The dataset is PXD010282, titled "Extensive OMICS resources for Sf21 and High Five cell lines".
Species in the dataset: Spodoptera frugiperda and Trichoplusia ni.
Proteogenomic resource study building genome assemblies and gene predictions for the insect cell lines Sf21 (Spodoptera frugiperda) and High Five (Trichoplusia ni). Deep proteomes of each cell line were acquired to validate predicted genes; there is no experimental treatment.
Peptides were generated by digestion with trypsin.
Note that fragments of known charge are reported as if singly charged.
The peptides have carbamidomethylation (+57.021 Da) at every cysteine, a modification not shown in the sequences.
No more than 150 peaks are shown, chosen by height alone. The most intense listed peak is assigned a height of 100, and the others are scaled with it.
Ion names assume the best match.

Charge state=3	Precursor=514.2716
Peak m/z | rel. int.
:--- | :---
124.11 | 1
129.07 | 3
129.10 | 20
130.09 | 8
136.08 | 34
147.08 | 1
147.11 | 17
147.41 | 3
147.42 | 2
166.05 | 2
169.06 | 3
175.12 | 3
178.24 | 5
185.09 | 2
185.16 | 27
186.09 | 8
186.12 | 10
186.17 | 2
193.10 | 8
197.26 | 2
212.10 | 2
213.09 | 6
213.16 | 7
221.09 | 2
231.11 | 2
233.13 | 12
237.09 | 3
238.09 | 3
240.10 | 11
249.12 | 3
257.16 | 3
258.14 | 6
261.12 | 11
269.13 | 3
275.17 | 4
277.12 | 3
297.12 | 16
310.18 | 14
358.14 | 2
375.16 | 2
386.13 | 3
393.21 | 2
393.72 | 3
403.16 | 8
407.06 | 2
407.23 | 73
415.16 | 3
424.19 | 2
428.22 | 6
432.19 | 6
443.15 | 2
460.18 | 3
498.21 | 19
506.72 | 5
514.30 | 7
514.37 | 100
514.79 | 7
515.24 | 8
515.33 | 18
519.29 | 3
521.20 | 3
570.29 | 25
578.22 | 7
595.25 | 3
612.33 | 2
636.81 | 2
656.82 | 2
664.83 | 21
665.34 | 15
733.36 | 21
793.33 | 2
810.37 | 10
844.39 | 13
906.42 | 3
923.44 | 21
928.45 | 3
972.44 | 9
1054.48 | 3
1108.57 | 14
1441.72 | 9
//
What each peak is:
- y1, 147.11
- y2, 275.17
- y6, 810.37
- y7, 923.44
- y9, 1108.57
- y11 2+, 664.83
- y12, 1441.72
- b2, 213.16
- y1-H2O, 129.10
- y1-NH3, 130.09
- y2-H2O, 257.16
- y2-NH3, 258.14
- y6-NH3, 793.33
- y7-NH3, 906.42
- a2, 185.16
- imm. Y, 136.08
- a2 M+1, 186.17
Peptide: VLGYGKINEYEQK (high)
Modified residues: none
Precursor mass error: -0.2 ppm
Share of listed intensity explained: 28%
Protein match: Malate dehydrogenase (LOC113495992, A0A7E5VRR1)
Residues: 308-320
Observed mass: 1539.793 Da
Order taken from the database: G3-Y4, G5-K6, N8-E11